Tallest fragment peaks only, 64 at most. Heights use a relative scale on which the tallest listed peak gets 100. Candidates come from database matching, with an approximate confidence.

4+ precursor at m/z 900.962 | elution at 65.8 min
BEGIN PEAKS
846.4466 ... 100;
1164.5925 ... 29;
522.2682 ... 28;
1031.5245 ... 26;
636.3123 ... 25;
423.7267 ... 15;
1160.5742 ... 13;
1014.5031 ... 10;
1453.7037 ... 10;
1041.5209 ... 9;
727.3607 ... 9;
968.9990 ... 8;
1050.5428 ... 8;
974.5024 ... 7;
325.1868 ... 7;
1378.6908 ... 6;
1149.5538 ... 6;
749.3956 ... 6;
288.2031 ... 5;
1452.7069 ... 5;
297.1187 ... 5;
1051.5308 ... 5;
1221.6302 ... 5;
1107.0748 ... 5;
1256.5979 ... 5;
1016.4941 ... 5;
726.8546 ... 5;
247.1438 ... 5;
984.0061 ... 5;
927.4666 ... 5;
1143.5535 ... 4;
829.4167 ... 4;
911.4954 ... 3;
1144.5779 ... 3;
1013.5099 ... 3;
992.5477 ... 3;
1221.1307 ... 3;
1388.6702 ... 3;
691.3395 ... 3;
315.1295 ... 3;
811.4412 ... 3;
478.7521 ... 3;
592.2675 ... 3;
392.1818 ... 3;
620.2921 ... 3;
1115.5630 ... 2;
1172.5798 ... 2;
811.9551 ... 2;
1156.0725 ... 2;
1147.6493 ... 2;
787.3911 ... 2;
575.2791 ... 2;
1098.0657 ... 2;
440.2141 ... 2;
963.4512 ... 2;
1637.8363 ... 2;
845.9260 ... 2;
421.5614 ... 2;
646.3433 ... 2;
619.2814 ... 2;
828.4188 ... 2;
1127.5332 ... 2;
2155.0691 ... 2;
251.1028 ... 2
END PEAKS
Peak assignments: 522.27 (y4); 636.31 (y5 +N); 749.40 (y6 +I); 846.45 (y7 +P); 423.73 (y7++); 974.50 (y8 +Q); 1031.52 (y9 +G); 1160.57 (y10 +E); 1388.67 (y12 +DI); 247.14 (b2 +VF); 691.34 (b7); 1016.49 (b10 +PID); 1144.58 (b11 +K); 811.44 (b16++); 911.50 (b18++ +AE); 969.00 (b19++ +D); 646.34 (b19+++); 1050.54 (b20++ +Y); 1107.07 (b21++ +L); 1164.59 (b22++ +D); 1221.13 (b23++ +I); 619.28 (y5-NH3); 829.42 (y7-NH3); 478.75 (y8-H2O++); 1013.51 (y9-H2O); 1014.50 (y9-NH3); 1143.55 (y10-NH3); 1378.69 (b14-NH3); 1041.52 (b20-H2O++); 1098.07 (b21-H2O++); 1156.07 (b22-NH3++); 251.10 (YS internal); 297.12 (EGQ-H2O internal); 315.13 (EGQ internal); 325.19 (PIN internal); 392.18 (DYL internal); 1221.63 (b23++ iso1)
Leading candidate: VFN[Deamidated]GSGKPIDKGPPILAEDYLDIEGQPINPYSR
P(correct): 0.90
Modifications: deamidation on N3 | Intensity explained: 79% | Bond coverage: 17 of 32 | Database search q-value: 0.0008 | Organism: Diaphorina citri | Precursor neutral mass: 3599.819 Da | Residues the ladder does not order: V1-F2, N3-K7, P8-D10, G12-L16, A17-E18, P30-R33

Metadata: The sample was sourced from Diaphorina citri. Protease: trypsin. The mass spectrometer used for acquisition was Q Exactive.